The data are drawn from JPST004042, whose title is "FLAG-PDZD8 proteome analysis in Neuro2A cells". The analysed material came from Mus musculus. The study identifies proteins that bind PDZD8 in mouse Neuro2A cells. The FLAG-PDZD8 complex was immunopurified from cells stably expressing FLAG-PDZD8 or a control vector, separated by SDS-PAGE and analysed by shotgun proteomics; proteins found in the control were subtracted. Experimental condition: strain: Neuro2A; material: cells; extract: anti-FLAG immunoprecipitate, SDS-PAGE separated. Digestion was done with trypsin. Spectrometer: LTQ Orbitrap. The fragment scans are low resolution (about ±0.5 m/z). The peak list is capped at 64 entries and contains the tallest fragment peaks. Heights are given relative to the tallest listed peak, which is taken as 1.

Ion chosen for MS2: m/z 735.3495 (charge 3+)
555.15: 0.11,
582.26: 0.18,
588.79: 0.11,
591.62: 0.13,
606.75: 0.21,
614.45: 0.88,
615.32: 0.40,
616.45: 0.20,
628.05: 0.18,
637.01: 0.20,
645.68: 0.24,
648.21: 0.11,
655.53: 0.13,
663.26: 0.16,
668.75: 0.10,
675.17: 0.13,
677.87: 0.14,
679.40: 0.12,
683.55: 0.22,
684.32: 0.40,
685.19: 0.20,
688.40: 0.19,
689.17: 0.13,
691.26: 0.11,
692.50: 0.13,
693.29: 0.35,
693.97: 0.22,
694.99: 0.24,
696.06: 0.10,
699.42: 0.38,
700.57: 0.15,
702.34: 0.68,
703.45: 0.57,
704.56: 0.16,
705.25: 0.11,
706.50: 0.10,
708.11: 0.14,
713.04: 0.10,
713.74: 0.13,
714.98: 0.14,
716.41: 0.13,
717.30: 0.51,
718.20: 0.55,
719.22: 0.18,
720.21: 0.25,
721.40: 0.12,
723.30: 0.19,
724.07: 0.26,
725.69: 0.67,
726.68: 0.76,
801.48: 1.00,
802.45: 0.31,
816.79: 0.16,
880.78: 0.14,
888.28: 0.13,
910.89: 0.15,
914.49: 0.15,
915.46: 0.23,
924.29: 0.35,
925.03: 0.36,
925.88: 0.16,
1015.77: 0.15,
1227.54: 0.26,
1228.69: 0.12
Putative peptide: ENISEWRNC[Carbamidomethyl]TIVSPDAGGAK (99%)
Mods: carbamidomethylation on C9; Chemical formula: C92H146N28O33S; Calculated monoisotopic mass: 2203.0328 Da; Error: -2.8 ppm; Explained intensity: 20%; Precursor neutral mass: 2203.027 Da
Assignments: y8 at 702.34; y9 at 801.48; y10 at 914.49; y14^2+ at 723.30; y17^2+ at 924.29; b7 at 915.46; y13^2+ or b10^2+ at 645.68; y9 13C at 802.45